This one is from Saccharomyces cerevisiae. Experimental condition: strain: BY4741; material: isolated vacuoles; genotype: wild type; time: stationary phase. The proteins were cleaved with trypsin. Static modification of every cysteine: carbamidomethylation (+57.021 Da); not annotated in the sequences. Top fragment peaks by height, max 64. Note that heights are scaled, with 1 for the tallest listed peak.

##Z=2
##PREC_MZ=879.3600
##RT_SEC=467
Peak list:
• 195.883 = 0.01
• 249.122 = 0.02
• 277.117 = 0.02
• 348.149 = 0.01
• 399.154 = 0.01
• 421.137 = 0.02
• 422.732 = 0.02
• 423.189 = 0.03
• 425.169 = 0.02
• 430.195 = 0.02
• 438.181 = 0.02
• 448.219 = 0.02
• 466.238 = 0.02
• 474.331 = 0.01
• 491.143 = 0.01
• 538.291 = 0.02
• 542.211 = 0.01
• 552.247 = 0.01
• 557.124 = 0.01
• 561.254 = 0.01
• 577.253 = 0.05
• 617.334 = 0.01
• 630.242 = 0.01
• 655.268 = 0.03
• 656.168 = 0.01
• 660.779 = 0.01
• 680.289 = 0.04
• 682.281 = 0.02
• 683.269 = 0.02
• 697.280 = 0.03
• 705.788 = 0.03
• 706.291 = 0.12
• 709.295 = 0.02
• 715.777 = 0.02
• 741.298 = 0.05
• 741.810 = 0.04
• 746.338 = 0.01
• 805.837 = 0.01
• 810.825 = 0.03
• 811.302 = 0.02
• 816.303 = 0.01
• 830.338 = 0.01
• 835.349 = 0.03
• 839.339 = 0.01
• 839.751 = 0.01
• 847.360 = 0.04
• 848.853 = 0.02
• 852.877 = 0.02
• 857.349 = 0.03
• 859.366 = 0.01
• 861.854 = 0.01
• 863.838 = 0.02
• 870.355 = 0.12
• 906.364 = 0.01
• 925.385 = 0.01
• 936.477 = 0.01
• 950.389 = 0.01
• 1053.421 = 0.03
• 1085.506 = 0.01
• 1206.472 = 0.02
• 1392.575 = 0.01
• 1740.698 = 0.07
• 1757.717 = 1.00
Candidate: FEATQEENEQEM(+15.99)EK - firm
Mods: oxidation on M12
Molecular formula: C71H108N18O32S
Theoretical neutral mass: 1756.7098 Da
Error: -2.5 ppm
Bonds covered: 10 of 13
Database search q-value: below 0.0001
Organism: Saccharomyces cerevisiae
Annotated peaks: a2 249.12, b2 277.12, b3 348.15, y3 423.19, internal EATQ 430.20, b5 577.25, y10 2+ 655.27, y5 680.29, y11-NH3 2+ 697.28, y11 2+ 705.79, b6 706.29, y12 2+ 741.30, y13 2+ 805.84, b7 835.35, precursor-CH4SO 2+ 847.36, precursor-H2O 2+ 870.36, y7-NH3 906.36, b10 1206.47, y11-H2O 1392.58, precursor 1757.72